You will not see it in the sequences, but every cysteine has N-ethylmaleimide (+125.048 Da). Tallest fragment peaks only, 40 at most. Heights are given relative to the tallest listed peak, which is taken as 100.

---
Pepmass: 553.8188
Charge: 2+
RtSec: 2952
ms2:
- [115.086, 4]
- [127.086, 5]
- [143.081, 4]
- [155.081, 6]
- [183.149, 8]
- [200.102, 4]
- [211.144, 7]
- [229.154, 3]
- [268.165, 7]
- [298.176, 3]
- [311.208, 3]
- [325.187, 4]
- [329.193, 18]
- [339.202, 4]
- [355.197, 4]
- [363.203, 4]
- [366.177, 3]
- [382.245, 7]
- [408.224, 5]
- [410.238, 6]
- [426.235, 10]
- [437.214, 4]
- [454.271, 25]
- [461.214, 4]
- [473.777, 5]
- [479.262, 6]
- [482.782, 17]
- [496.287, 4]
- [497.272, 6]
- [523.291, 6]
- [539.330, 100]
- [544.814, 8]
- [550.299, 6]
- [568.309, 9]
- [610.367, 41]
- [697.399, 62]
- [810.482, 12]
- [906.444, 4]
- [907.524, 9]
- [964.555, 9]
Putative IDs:
1) AAGPLSAPLPGR, probability 0.99
Monoisotopic mass: 1105.6244 Da
Mass error: -1.2 ppm
Explained intensity: 86%
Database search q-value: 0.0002
Residues the ladder does not order: P8-L9, P10-R12
What each peak is:
115.086: a2
127.086: internal GP-CO
143.081: b2
155.081: internal GP
183.149: internal PL-CO
200.102: b3
211.144: internal PL
268.165: internal GPL
298.176: internal PLS
329.193: y3
339.202: internal AGPL
355.197: internal GPLS
382.245: a5
410.238: b5
454.271: y9++
473.777: y10-H2O++
479.262: b6-H2O
482.782: y10++
497.272: b6
539.330: y5
544.814: prec-H2O++
550.299: b7-H2O
568.309: b7
610.367: y6
697.399: y7
810.482: y8
964.555: y10

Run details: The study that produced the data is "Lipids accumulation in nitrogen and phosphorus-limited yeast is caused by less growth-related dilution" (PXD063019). The study covers Yarrowia lipolytica and Rhodotorula toruloides. Sample details: strain: IFO0880; material: cells; method: label-free data-dependent acquisition, Orbitrap Fusion Lumos. Digested with trypsin. The fragments were produced by HCD.